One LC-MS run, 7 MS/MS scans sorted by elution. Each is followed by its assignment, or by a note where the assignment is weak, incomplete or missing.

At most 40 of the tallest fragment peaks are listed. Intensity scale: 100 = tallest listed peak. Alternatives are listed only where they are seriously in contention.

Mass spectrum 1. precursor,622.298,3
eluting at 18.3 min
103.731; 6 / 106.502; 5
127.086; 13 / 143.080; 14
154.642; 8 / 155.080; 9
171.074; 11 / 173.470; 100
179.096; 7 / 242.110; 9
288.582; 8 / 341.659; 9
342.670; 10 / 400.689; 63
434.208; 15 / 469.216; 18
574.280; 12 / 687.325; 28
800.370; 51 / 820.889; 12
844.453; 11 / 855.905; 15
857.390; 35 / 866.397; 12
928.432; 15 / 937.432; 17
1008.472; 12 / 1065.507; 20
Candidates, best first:
#1 GPAGRP[Oxidation]GEAGAAGP[Oxidation]P[Oxidation]GPSGEK (doubtful, 35%)
What each peak is: 127.086 [a2] | 143.080 [int. AA] | 155.080 [b2] | 171.074 [int. P[Oxidation]G] | 242.110 [int. AGP[Oxidation]] | 400.689 [y8 2+] | 469.216 [b11 2+] | 574.280 [y6] | 687.325 [y7] | 800.370 [y8] | 855.905 [y19 2+] | 857.390 [y9] | 866.397 [b10] | 928.432 [y10] | 937.432 [b11] | 1008.472 [b12] | 1065.507 [b13]

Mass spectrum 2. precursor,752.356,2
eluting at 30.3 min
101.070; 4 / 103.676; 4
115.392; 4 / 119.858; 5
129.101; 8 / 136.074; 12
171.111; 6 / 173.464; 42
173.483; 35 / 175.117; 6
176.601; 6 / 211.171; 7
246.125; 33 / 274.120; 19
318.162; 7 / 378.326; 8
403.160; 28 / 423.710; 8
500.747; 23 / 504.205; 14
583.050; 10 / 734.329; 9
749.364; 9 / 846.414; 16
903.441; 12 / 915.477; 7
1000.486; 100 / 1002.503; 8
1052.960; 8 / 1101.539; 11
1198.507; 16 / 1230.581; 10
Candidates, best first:
#1 C[Carbamidomethyl]LETPGPP[Oxidation]GPP[Oxidation]GHR (leaning, 65%)
What each peak is: 175.117 [y1] | 246.125 [a2] | 274.120 [b2] | 403.160 [b3] | 423.710 [y8 2+] | 500.747 [y10 2+] | 504.205 [b4] | 749.364 [y7] | 846.414 [y8] | 903.441 [y9] | 1000.486 [y10] | 1101.539 [y11] | 1230.581 [y12]

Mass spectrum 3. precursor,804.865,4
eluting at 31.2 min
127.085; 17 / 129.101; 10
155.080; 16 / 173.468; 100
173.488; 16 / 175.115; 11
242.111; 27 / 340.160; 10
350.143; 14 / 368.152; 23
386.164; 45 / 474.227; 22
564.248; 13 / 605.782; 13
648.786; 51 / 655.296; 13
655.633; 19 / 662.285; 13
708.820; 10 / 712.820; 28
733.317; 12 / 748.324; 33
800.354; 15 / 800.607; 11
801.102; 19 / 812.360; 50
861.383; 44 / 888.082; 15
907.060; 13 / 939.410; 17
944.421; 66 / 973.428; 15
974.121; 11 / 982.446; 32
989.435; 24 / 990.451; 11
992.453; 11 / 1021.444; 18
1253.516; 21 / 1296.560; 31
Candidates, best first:
#1 GPSGSP[Oxidation]GPDGNKGEP[Oxidation]GAVGAAGAP[Oxidation]GHQGAAGMP[Oxidation]GER (doubtful, 35%)
What each peak is: 127.085 [a2] | 155.080 [b2] | 175.115 [y1] | 242.111 [b3] | 368.152 [b5-H2O] | 386.164 [b5] | 474.227 [y4] | 564.248 [int. P[Oxidation]GHQGA] | 648.786 [y13 2+] | 655.296 [y22 3+] | 655.633 [y22 3+ iso1] | 662.285 [y6] | 712.820 [y15 2+] | 733.317 [y7] | 748.324 [y16 2+] | 800.354 [precursor-H2O 4+] | 800.607 [precursor-NH3 4+] | 812.360 [y18 2+] | 861.383 [y9] | 944.421 [y31 3+] | 973.428 [y32 3+] | 982.446 [y22 2+] | 989.435 [y10] | 992.453 [y33 3+] | 1021.444 [y34 3+] | 1253.516 [b14] | 1296.560 [y13]

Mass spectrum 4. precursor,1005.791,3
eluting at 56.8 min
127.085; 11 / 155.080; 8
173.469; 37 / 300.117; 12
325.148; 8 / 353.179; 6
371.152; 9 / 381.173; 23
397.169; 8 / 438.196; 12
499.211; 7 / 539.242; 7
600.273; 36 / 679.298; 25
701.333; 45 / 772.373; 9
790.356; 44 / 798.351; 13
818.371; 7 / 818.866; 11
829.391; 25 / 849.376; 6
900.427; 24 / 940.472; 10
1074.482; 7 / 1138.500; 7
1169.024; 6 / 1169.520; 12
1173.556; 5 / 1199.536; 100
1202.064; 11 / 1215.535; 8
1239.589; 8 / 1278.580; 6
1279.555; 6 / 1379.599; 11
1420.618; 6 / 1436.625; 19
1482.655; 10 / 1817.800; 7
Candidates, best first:
#1 GPP[Oxidation]GPP[Oxidation]GSP[Oxidation]GPQGFTGPPGEP[Oxidation]GEAGAP[Oxidation]GAMGPR (doubtful, 25%)
#2 GPP[Oxidation]GP[Oxidation]PGSP[Oxidation]GPQGFTGPPGEP[Oxidation]GEAGAP[Oxidation]GAMGPR (doubtful, 10%)
The peaks do not settle the modification site.
What each peak is under the best match: 127.085 [a2] | 155.080 [b2] | 300.117 [int. GEP[Oxidation]] | 325.148 [b4] | 353.179 [int. TGPP] | 371.152 [int. P[Oxidation]GSP[Oxidation]] | 381.173 [int. P[Oxidation]GPP[Oxidation]] | 397.169 [int. PGEP[Oxidation]] | 438.196 [int. P[Oxidation]GPP[Oxidation]G] | 499.211 [int. P[Oxidation]GEAGA] | 600.273 [y13 2+] | 679.298 [b8] | 701.333 [y7] | 772.373 [y8] | 790.356 [y17 2+] | 818.866 [y18 2+] | 829.391 [y9] | 849.376 [b10] | 900.427 [y10] | 1074.482 [b12] | 1169.024 [y25 2+] | 1169.520 [y25 2+ iso1] | 1199.536 [y13] | 1379.599 [b15] | 1436.625 [b16] | 1482.655 [y16]

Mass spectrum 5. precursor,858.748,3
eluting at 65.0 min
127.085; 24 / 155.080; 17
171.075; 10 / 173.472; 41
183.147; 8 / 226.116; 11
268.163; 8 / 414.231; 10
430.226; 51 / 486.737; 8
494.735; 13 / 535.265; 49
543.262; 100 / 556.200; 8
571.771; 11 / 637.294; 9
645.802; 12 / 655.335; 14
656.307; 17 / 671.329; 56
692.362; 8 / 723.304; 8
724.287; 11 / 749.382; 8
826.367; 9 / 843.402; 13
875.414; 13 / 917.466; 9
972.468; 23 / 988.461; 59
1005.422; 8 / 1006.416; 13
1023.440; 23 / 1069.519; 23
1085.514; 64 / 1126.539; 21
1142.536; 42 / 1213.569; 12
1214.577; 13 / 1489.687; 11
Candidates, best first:
#1 GADGNTGPAGPAGPLGAAGPP[Oxidation]GFP[Oxidation]GAP[Oxidation]GP[Oxidation]K (tentative, 40%)
What each peak is: 127.085 [int. GP-CO] | 155.080 [int. GP] | 171.075 [int. P[Oxidation]G] | 226.116 [int. GPA] | 268.163 [int. GPL] | 430.226 [y4] | 494.735 [y10 2+] | 543.262 [y11 2+] | 556.200 [b7-NH3] | 571.771 [y12 2+] | 671.329 [y7] | 723.304 [b9-H2O] | 724.287 [b9-NH3] | 875.414 [y9] | 988.461 [y10] | 1005.422 [b13-H2O] | 1006.416 [b13-NH3] | 1023.440 [b13] | 1085.514 [y11] | 1142.536 [y12] | 1213.569 [y13] | 1214.577 [y28-H2O 2+] | 1489.687 [b19]

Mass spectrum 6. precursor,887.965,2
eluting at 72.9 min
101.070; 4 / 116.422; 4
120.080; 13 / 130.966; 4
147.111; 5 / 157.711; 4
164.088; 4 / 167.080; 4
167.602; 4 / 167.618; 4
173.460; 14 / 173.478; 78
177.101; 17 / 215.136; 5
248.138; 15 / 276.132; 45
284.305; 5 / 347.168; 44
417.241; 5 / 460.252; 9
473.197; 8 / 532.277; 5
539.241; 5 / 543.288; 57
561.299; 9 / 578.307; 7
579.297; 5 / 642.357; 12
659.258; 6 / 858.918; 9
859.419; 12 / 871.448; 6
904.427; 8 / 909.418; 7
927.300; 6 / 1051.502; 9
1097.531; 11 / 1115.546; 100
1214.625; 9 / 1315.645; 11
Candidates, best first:
#1 [Carbamidomethyl]-FAALTVPEPVDTQTTK (tentative, 40%)
What each peak is: 101.070 [imm Q] | 120.080 [imm F] | 147.111 [y1] | 177.101 [a1] | 215.136 [int. LT] | 248.138 [a2] | 276.132 [b2] | 347.168 [b3] | 460.252 [b4] | 543.288 [b5-H2O] | 561.299 [b5] | 578.307 [y5] | 642.357 [b6-H2O] | 871.448 [y8-H2O] | 1097.531 [y10-H2O] | 1115.546 [y10] | 1214.625 [y11]

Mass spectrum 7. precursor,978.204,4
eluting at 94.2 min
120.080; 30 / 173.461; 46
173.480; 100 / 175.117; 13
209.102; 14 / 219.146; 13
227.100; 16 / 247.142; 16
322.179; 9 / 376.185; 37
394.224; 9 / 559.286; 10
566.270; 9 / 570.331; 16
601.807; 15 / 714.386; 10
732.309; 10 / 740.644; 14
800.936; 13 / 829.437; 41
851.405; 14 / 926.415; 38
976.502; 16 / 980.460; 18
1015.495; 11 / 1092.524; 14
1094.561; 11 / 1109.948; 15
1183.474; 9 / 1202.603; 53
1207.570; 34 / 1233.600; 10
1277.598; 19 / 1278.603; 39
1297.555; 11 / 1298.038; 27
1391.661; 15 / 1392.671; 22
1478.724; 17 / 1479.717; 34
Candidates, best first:
#1 AHYMTQPLAYHTPDC[Carbamidomethyl]SC[Carbamidomethyl]QGFIDLPEFPFALEPR selected as M+1 (tentative, 60%)
What each peak is: 120.080 [imm F] | 175.117 [y1] | 209.102 [b2] | 376.185 [int. FID] | 601.807 [y10 2+] | 714.386 [y6-H2O] | 732.309 [b6] | 829.437 [y7] | 976.502 [y8] | 1109.948 [b19 2+] | 1183.474 [b20 2+] | 1202.603 [y10] | 1297.555 [b22 2+]

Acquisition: The sample is from Labeo rohita. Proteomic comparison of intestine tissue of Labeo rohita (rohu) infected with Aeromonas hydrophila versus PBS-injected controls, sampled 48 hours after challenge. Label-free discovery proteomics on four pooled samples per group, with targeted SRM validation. The sample: material: intestine tissue; treatment: vehicle (PBS injection); time: 48 hours post infection. The peptides come from proteins digested with trypsin. Instrument: Orbitrap Fusion; fragmentation: HCD.